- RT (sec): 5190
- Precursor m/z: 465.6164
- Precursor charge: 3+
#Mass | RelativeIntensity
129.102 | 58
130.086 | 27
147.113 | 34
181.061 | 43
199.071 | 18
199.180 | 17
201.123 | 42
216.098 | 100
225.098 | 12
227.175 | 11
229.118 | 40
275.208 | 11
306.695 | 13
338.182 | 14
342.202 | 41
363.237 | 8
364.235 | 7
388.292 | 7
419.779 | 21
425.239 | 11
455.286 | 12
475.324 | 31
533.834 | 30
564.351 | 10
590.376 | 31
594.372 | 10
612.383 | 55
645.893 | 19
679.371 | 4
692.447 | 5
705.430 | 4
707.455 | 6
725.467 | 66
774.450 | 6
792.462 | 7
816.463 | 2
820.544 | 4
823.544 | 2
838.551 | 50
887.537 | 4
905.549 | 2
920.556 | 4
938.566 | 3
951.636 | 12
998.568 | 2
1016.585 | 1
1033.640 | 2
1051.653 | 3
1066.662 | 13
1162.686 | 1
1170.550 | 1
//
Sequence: SQLDIIIHSLKK - 99%
Molecular formula: C63H111N17O18
Theoretical neutral mass: 1393.8293 Da
Mass error: -1.4 ppm
Explained intensity: 88%
Cleavages seen: 10 of 11
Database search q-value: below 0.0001
Protein match: X-ray repair cross-complementing protein 5 (XRCC5, P13010)
Precursor neutral mass: 1393.827 Da
Residues whose order the peaks leave open: S1-Q2
Labelled peaks:
- 129.102: y1-18
- 130.086: y1-17
- 147.113: y1
- 199.071: b2-17
- 199.180: internal-II-28
- 201.123: internal-SL
- 216.098: b2
- 225.098: internal-HS
- 227.175: internal-II
- 229.118: internal-LD
- 275.208: y2
- 306.695: y5^2
- 338.182: internal-IHS
- 342.202: internal-LDI
- 363.237: y6^2
- 364.235: internal-IIH
- 388.292: y3
- 419.779: y7^2
- 455.286: internal-LDII
- 475.324: y4
- 533.834: y9^2
- 590.376: y10^2
- 594.372: y5-18
- 612.383: y5
- 645.893: y11-17^2
- 707.455: y6-18
- 725.467: y6
- 820.544: y7-18
- 838.551: y7
- 951.636: y8
- 1066.662: y9

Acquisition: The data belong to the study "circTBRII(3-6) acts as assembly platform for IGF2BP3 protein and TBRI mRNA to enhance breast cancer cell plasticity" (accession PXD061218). Sampled organism(s): Homo sapiens. Sample conditions: strain: MDA-MB-231; material: cell lysate; extract: RNA pull-down with biotinylated antisense probe, on-bead tryptic digest. The proteins were cleaved with trypsin. The fragmentation method was HCD, and the measurements were made on Orbitrap Exploris 480.